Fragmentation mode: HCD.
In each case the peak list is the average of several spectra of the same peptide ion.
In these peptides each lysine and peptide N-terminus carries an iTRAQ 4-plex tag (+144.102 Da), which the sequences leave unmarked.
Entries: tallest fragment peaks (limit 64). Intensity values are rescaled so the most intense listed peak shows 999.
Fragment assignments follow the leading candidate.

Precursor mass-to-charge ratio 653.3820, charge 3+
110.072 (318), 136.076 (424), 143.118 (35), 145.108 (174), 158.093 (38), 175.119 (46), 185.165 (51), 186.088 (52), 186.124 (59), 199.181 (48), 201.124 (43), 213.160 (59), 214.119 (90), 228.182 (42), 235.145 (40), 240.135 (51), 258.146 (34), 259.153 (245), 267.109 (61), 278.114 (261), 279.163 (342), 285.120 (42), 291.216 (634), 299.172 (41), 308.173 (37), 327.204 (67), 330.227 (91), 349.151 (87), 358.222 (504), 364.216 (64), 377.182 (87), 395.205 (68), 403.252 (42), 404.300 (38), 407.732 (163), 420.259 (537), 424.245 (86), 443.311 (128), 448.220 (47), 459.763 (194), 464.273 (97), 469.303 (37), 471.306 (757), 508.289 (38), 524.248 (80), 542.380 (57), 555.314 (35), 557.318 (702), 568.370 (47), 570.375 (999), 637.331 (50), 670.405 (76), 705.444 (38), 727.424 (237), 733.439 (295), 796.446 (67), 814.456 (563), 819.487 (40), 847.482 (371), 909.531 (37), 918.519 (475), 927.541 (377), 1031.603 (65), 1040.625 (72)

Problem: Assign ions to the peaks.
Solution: 570.375 is b(4), 471.306 is b(3), 557.318 is y(3), 291.216 is y(1), 814.456 is y(6), 420.259 is y(2), 358.222 is b(2), 918.519 is b(7), 136.076 is Y immonium, 927.541 is y(7), 847.482 is b(6), 279.163 is y(3)(2+), 110.072 is H immonium, 733.439 is b(5), 278.114 is internal-YN, 259.153 is b(1), 727.424 is y(5), 145.108 is cleaved tag, 407.732 is y(6)(2+), 443.311 is a(3), 464.273 is y(7)(2+), 330.227 is a(2), 349.151 is internal-YNA, 377.182 is internal-VYN, 670.405 is y(4), 1040.625 is y(8), 395.205 is internal-SGIH, 796.446 is y(6)-H2O, 1031.603 is b(8), 364.216 is y(5)(2+), 267.109 is internal-HE, 213.160 is internal-VI, 542.380 is a(4), 186.088 is internal-NA, 240.135 is internal-ISG-H2O, 185.165 is internal-VI-CO, 448.220 is internal-VYNA, 201.124 is internal-IS, 299.172 is internal-NAI, 819.487 is a(6), 705.444 is a(5), 158.093 is internal-NA-CO, 308.173 is internal-GIH, 909.531 is y(7)-H2O, 258.146 is internal-ISG

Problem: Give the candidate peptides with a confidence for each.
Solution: NVIVYNAIISGIHEK (0.99)

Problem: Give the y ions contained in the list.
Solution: y1, y2, y3, y4, y5, y6, y7 and y8.

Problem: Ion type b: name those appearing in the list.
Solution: b1, b2, b3, b4, b5, b6, b7 and b8.